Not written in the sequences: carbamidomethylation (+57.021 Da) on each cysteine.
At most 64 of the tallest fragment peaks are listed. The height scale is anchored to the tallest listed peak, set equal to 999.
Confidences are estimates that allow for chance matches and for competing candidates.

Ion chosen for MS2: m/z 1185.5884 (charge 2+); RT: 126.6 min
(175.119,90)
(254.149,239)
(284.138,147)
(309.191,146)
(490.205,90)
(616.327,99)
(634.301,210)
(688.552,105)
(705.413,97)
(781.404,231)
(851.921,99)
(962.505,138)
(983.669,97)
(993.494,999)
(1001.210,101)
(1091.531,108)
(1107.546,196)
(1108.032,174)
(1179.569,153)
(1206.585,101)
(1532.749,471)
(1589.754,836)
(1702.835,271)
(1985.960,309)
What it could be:
#1 VGPMPWLGPQTDESIKGLCER	secure
Molecular formula: C103H164N28O32S2 | Error: +4.8 ppm | Share of listed intensity explained: 81% | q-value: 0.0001 | Protein's organism: Homo sapiens | Residues the ladder does not order: V1-G2, P5-W6, P9-T11, S14-K16, G17-E20
Peak assignments:
175.119: y1
634.301: y5
962.505: y8
1091.531: y9
1206.585: y10
1532.749: y13
1589.754: y14
1702.835: y15
851.921: y15++
1985.960: y17
993.494: y17++
1107.546: y19++
254.149: b3
781.404: b7
284.138: int(PW)

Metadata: Organisms in this study: Homo sapiens and Mus musculus. Enzyme used for proteolysis: trypsin. What were the spectra measured on? Q Exactive.